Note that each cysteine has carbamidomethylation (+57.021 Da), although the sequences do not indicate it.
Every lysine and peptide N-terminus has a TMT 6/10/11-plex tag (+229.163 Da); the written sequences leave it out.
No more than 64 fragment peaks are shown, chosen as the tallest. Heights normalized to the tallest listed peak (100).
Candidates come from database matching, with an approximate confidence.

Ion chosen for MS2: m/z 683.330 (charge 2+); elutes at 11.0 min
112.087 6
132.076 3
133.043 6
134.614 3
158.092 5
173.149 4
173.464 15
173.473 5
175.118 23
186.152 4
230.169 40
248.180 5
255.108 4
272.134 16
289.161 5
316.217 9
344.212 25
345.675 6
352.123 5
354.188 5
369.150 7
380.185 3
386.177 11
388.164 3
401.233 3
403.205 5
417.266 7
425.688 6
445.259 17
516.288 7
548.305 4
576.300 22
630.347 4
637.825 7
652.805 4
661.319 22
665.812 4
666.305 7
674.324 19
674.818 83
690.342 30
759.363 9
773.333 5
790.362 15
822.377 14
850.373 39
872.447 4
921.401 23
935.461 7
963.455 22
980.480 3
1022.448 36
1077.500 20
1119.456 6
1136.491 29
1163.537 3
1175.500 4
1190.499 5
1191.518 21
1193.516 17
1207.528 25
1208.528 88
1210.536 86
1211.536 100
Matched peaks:
674.818,p-NH3²⁺
230.169,cleaved tag
850.373,b5
1022.448,y8
690.342,b4
344.212,b1
921.401,y7
175.118,y1
963.455,b6
576.300,b3
1077.500,b7
674.324,p-H2O²⁺
445.259,b2
272.134,y2-NH3
790.362,y6
822.377,a5
386.177,y3-NH3
316.217,a1
516.288,y4
417.266,a2
935.461,a6
133.043,imm(C(cam))
112.087,imm(R-NH3)
403.205,y3
158.092,y1-NH3
289.161,y2
773.333,y6-NH3
548.305,a3
388.164,internal NCL
Best hit: NTMNCLNNR
Assignment confidence: very strong
Also possible: none
Molecular formula: C50[13C]4H93N18[15N]O18S2 | Intensity explained: 50% | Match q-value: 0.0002 | Protein: chitin synthase (CTHT_0030060, G0S3N8) | Taxon: Chaetomium thermophilum | Order not fixed by the main ion series: none

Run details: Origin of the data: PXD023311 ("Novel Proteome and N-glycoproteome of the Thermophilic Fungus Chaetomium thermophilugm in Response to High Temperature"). The biological source of the sample is Thermochaetoides thermophila. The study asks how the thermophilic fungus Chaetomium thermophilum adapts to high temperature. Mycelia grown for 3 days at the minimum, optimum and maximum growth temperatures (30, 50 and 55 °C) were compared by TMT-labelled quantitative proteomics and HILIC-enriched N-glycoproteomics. Conditions of this sample: strain: CGMCC 3.17990; material: mycelium; medium: CCM medium; time: 3 days growth; temperature: 30, 50 and 55 °C mixed in one TMT set; fraction: 14. The digest was prepared with trypsin. MS2 spectra: HCD, acquired on Q Exactive Plus.